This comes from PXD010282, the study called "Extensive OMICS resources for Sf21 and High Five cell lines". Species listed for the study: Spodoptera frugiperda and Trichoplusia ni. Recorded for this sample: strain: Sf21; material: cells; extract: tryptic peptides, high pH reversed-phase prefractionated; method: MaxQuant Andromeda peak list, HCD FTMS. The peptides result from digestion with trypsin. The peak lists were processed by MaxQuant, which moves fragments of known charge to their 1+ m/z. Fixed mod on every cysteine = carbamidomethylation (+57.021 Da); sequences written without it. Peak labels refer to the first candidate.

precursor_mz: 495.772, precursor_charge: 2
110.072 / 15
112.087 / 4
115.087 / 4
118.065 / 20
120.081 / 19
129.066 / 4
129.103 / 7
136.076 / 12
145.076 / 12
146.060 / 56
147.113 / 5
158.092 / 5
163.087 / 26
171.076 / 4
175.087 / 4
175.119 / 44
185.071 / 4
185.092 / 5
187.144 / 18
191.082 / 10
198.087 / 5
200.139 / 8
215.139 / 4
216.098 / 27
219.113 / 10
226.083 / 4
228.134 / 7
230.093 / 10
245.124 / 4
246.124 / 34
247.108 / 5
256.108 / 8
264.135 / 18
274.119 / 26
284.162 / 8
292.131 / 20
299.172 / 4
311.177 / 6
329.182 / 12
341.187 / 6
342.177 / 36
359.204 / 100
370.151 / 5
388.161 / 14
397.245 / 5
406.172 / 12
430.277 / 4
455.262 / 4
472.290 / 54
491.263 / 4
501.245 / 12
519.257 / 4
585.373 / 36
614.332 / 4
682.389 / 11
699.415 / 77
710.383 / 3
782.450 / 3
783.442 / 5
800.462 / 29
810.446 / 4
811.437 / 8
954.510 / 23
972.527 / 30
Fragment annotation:
y1 175.119
y3 359.204
y4 472.290
y5 585.373
y6 699.415
y7 800.462
b2 292.131
b3 406.172
b4 519.257
y1-17 158.092
y2-17 245.124
y3-17 342.177
y4-17 455.262
y4-17^2 228.134
y6-17 682.389
y7-18 782.450
y7-17 783.442
b2-18 274.119
b3-18 388.161
b4-18 501.245
b5-18 614.332
a1 163.087
a2 264.135
a4 491.263
PS internal 185.092
TN-18 internal 198.087
TN internal 216.098
TNL internal 329.182
Imm-R-17 112.087
Putative IDs: {"W[Trp->Kynurenin]TNLLPSR": "fairly high"}
Modifications: oxidation to kynurenine on W1
Elemental formula: C44H71N13O13
Monoisotopic mass: 989.5294 Da
Matched intensity: 61%
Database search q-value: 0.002
Order not fixed by the main ion series: P6-S7